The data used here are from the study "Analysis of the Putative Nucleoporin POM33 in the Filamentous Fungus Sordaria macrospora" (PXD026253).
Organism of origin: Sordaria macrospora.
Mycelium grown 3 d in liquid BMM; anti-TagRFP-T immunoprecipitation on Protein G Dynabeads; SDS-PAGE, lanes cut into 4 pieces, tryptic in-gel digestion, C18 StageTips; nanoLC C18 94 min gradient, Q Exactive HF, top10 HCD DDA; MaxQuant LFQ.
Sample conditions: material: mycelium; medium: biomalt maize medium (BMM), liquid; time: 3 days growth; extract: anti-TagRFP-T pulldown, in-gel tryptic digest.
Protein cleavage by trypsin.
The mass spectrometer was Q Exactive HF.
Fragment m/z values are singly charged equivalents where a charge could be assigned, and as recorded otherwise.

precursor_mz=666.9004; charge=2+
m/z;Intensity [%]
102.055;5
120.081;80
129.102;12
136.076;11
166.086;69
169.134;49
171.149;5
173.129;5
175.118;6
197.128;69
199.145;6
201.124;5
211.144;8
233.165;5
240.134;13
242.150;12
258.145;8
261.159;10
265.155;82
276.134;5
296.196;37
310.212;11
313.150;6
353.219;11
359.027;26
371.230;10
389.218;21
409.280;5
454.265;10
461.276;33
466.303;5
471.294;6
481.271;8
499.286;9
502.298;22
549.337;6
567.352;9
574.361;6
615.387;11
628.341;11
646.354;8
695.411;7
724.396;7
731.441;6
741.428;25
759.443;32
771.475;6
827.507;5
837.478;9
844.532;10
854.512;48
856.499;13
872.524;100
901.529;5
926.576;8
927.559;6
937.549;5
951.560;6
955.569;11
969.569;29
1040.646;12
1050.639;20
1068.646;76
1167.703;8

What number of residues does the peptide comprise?
It contains 11 residues.

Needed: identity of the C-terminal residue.
Phenylalanine [F].

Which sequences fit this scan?
EKLQFLLPVVF
Posterior probability: 0.99

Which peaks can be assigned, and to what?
[(102.06, "a1"), (120.08, "imm(F)"), (166.09, "y1"), (169.13, "int PV-28"), (171.15, "int VV-28"), (197.13, "int PV"), (199.15, "int VV"), (211.14, "int LP"), (233.17, "int FL-28"), (240.13, "b2-18"), (242.15, "int LQ"), (258.15, "b2"), (261.16, "int FL"), (265.16, "y2"), (276.13, "int QF"), (296.20, "int PVV"), (310.21, "int LPV"), (353.22, "b3-18"), (371.23, "b3"), (389.22, "int LQF"), (409.28, "int LPVV"), (461.28, "y4"), (471.29, "a4"), (481.27, "b4-18"), (499.29, "b4"), (574.36, "y5"), (628.34, "b5-18"), (646.35, "b5"), (731.44, "a6"), (741.43, "b6-18"), (759.44, "b6"), (844.53, "a7"), (854.51, "b7-18"), (872.52, "b7"), (951.56, "b8-18"), (969.57, "b8"), (1040.65, "a9"), (1050.64, "b9-18"), (1068.65, "b9"), (1167.70, "b10")]

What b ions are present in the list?
b2, b3, b4, b5, b6, b7, b8, b9 and b10.